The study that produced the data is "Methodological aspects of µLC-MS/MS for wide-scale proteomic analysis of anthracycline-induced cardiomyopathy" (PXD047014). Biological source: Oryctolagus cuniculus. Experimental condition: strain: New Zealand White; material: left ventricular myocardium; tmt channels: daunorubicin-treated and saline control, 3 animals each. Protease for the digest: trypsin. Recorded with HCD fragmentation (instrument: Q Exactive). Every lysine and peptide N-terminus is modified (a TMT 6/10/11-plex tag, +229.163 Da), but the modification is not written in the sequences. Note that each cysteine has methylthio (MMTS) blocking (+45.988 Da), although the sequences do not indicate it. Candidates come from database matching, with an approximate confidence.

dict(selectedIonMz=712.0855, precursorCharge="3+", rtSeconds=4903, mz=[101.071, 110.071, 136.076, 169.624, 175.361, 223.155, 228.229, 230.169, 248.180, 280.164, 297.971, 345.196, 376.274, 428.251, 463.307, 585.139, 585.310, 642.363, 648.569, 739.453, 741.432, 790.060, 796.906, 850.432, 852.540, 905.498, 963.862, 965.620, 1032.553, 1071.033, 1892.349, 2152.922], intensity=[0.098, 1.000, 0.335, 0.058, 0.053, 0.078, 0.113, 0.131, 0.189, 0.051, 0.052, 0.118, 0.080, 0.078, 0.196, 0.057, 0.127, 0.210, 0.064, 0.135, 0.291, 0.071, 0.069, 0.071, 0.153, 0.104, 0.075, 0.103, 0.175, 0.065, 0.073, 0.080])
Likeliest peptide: DPSLVYQHLLYLSK (confident, 99%)
PTMs: only the fixed ones
Molecular formula: C95[13C]8H162N20[15N]2O26
Bonds covered: 9 of 13
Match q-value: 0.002
Peak labels:
immonium Q	101.071
immonium H	110.071
immonium Y	136.076
y2-H2O++	223.155
tag ion	230.169
b1	345.196
y1	376.274
y2	463.307
b8++	585.310
b4	642.363
y4	739.453
b5	741.432
y5	852.540
y6	965.620
b7	1032.553